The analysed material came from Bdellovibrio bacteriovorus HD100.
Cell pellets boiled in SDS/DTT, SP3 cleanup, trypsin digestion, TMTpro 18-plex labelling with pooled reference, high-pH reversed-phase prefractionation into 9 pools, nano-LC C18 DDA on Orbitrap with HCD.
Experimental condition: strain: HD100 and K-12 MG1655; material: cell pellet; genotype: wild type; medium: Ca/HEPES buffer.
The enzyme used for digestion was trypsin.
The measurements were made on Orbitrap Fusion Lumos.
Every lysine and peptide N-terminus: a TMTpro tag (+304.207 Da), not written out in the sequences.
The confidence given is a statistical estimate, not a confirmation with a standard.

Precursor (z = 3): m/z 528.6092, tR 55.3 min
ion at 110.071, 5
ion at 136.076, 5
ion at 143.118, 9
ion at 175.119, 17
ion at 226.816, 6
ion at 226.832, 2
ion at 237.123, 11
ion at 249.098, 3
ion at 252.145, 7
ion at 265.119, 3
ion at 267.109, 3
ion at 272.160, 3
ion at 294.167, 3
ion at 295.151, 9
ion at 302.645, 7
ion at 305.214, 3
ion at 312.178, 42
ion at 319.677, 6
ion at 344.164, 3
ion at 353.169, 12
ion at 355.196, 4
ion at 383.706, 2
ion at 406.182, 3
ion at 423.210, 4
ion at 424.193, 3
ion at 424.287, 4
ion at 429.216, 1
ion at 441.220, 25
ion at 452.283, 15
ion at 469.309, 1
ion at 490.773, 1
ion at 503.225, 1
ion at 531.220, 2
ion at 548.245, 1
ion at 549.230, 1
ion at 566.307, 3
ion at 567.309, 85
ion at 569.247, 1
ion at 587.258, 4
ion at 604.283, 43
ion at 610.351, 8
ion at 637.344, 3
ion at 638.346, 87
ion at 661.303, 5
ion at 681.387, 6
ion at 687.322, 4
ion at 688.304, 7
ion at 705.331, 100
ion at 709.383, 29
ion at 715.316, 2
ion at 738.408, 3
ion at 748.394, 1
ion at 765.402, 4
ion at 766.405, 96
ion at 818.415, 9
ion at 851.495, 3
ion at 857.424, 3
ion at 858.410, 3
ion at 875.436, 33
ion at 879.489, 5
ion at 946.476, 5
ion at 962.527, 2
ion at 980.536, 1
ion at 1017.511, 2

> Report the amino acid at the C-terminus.
Residue: arginine (R).

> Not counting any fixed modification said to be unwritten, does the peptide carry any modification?
No modifications to list.

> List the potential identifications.
FDAAGITYEHR (almost certain, 99%)

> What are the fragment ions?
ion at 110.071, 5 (H immonium)
ion at 136.076, 5 (Y immonium)
ion at 143.118, 9 (?)
ion at 175.119, 17 (y1)
ion at 226.816, 6 (?)
ion at 226.832, 2 (?)
ion at 237.123, 11 (internal TY-CO)
ion at 249.098, 3 (internal EH-H2O)
ion at 252.145, 7 (?)
ion at 265.119, 3 (internal TY)
ion at 267.109, 3 (internal EH)
ion at 272.160, 3 (internal GIT)
ion at 294.167, 3 (y2-H2O)
ion at 295.151, 9 (y2-NH3)
ion at 302.645, 7 (y4^2)
ion at 305.214, 3 (tag ion)
ion at 312.178, 42 (y2)
ion at 319.677, 6 (?)
ion at 344.164, 3 (y5-H2O^2)
ion at 353.169, 12 (y5^2)
ion at 355.196, 4 (?)
ion at 383.706, 2 (?)
ion at 406.182, 3 (?)
ion at 423.210, 4 (y3-H2O)
ion at 424.193, 3 (y3-NH3)
ion at 424.287, 4 (a1)
ion at 429.216, 1 (y7-H2O^2)
ion at 441.220, 25 (y3)
ion at 452.283, 15 (b1)
ion at 469.309, 1 (?)
ion at 490.773, 1 (?)
ion at 503.225, 1 (?)
ion at 531.220, 2 (internal TYEH)
ion at 548.245, 1 (?)
ion at 549.230, 1 (?)
ion at 566.307, 3 (?)
ion at 567.309, 85 (b2)
ion at 569.247, 1 (?)
ion at 587.258, 4 (y4-NH3)
ion at 604.283, 43 (y4)
ion at 610.351, 8 (a3)
ion at 637.344, 3 (?)
ion at 638.346, 87 (b3)
ion at 661.303, 5 (?)
ion at 681.387, 6 (a4)
ion at 687.322, 4 (y5-H2O)
ion at 688.304, 7 (y5-NH3)
ion at 705.331, 100 (y5)
ion at 709.383, 29 (b4)
ion at 715.316, 2 (?)
ion at 738.408, 3 (a5)
ion at 748.394, 1 (b5-H2O)
ion at 765.402, 4 (?)
ion at 766.405, 96 (b5)
ion at 818.415, 9 (y6)
ion at 851.495, 3 (a6)
ion at 857.424, 3 (y7-H2O)
ion at 858.410, 3 (y7-NH3)
ion at 875.436, 33 (y7)
ion at 879.489, 5 (b6)
ion at 946.476, 5 (y8)
ion at 962.527, 2 (b7-H2O)
ion at 980.536, 1 (b7)
ion at 1017.511, 2 (y9)